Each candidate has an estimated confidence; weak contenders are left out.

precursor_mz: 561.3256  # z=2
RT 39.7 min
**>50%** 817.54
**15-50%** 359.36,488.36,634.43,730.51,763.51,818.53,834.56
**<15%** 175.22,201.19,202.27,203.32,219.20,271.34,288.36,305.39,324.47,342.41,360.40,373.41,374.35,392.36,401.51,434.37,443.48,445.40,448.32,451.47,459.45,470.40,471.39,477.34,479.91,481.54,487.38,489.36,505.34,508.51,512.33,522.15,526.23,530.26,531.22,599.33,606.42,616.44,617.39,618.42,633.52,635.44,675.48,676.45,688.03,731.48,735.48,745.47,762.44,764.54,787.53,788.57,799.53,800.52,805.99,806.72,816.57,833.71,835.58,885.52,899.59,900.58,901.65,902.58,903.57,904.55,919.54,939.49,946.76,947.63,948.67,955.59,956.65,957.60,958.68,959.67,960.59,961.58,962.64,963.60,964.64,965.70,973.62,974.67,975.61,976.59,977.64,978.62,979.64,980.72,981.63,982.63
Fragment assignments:
175.22: y1
359.36: y3
488.36: y4
617.39: y5
730.51: y6
392.36: b1
505.34: b2
634.43: b3
763.51: b4
834.56: b5
947.63: b6
271.34: y2-NH3
470.40: y4-H2O
599.33: y5-H2O
487.38: b2-H2O
616.44: b3-H2O
745.47: b4-H2O
816.57: b5-H2O
817.54: b5-NH3
477.34: a2
606.42: a3
735.48: a4
360.40: y3 isotope
489.36: y4 isotope
618.42: y5 isotope
635.44: b3 isotope
731.48: y6 isotope
764.54: b4 isotope
818.53: b5-NH3 isotope
835.58: b5 isotope
948.67: b6 isotope
Proposed peptide: (itraq8)-SLEEALR (80%); (itraq8)-SLEEAIR (20%)
The sequence fits with Ile and with Leu.

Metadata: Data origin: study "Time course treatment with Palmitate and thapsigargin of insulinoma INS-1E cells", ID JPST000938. Species: Rattus rattus. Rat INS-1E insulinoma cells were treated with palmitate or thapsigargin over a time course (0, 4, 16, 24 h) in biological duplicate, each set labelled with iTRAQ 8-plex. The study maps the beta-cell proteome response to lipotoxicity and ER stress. Conditions of this sample: material: INS-1E insulinoma cells; strain: INS-1E. Digested with trypsin. Precursors were fragmented using CID; instrument: LTQ Orbitrap Velos. Fragment tolerance: 0.5 m/z.